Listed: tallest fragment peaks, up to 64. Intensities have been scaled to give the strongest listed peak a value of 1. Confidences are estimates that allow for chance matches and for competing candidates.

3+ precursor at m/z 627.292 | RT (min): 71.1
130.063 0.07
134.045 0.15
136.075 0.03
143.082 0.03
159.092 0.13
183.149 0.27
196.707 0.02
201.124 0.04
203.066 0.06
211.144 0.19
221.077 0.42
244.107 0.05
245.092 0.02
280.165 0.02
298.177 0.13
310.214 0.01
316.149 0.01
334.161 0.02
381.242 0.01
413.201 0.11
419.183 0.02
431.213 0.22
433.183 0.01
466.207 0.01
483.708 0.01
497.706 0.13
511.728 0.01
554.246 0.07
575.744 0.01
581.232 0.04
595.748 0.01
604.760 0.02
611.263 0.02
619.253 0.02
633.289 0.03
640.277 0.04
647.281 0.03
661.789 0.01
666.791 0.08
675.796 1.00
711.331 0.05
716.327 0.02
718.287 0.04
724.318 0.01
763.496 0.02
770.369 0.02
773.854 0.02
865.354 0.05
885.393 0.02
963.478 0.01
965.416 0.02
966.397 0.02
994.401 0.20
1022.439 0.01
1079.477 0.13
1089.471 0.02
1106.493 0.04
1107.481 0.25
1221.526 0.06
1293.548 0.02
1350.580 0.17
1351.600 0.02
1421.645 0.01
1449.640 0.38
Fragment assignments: y1 +D at 134.045, y2 +S at 221.077, y3 +L at 334.161, y4 +P at 431.213, b2 +AA at 143.082, b5 +EGH at 466.207, b6 +D at 581.232, b7 +H at 718.287, b8 +F at 865.354, b8^2 at 433.183, b9 +E at 994.401, b9^2 at 497.706, b10 +I at 1107.481, b10^2 at 554.246, b11 +W at 1293.548, b11^2 at 647.281, b12 +G at 1350.580, b12^2 at 675.796, b13 +V at 1449.640, b14^2 +P at 773.854, y2-H2O at 203.066, y3-H2O at 316.149, y4-H2O at 413.201, b10-H2O at 1089.471, b12-H2O^2 at 666.791, b13-H2O^2 at 716.327, internal-PL-CO at 183.149, internal-LS at 201.124, internal-PL at 211.144, internal-WG at 244.107, internal-PLS-H2O at 280.165, internal-PLS at 298.177, internal-VPL at 310.214, immonium W at 159.092
Sequences that fit: {"AAEGHDHFEIWGVPLSD": "99%"}
Formula: C85H118N22O27
Calculated mass: 1878.8537 Da
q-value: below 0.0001
Measured neutral mass: 1878.854 Da
Termini: one end was not made by the enzyme
Stretches of unproven order: E3-H5

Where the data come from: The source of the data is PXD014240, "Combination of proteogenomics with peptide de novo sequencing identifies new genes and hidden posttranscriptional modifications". The biological material was derived from Sordaria macrospora. Experimental condition: strain: R19027 (wild type); genotype: wild type; genome: PRJNA391581; material: mycelium; time: 7 days; medium: BMM liquid medium; method: trypsin digestion, pH 8. Protein cleavage by trypsin.